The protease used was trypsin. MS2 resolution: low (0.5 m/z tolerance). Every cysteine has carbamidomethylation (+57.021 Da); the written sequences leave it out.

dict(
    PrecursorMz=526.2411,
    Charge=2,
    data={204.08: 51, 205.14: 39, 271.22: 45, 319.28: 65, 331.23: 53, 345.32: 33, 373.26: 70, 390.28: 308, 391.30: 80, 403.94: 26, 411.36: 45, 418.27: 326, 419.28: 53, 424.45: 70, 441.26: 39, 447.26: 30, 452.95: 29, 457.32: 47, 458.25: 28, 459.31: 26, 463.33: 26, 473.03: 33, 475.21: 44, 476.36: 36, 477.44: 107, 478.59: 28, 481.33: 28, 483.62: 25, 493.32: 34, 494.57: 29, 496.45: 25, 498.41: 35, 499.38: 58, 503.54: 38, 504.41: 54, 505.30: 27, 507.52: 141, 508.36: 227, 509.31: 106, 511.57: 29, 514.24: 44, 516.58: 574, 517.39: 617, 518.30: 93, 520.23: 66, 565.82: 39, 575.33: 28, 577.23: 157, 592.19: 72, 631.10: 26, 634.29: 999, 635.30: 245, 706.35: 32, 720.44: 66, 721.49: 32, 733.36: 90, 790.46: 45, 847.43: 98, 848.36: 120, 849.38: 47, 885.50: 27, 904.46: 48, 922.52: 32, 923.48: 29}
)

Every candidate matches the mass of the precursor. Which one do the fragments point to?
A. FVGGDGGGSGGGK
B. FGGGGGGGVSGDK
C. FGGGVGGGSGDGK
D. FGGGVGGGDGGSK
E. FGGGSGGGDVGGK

Option C, FGGGVGGGSGDGK.

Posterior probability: 0.99
Interpreted peaks:
  204.08 y2
  205.14 b2
  390.28 a5
  418.27 b5
  419.28 b5+i
  447.26 a6
  457.32 b6-H2O
  463.33 y5
  475.21 b6
  514.24 b7-H2O
  517.39 precursor-H2O(2+)
  520.23 y6
  577.23 y7
  634.29 y8
  635.30 y8+i
  733.36 y9 or b10
  790.46 y10
  847.43 y11
  848.36 b11
  849.38 b11+i
  904.46 y12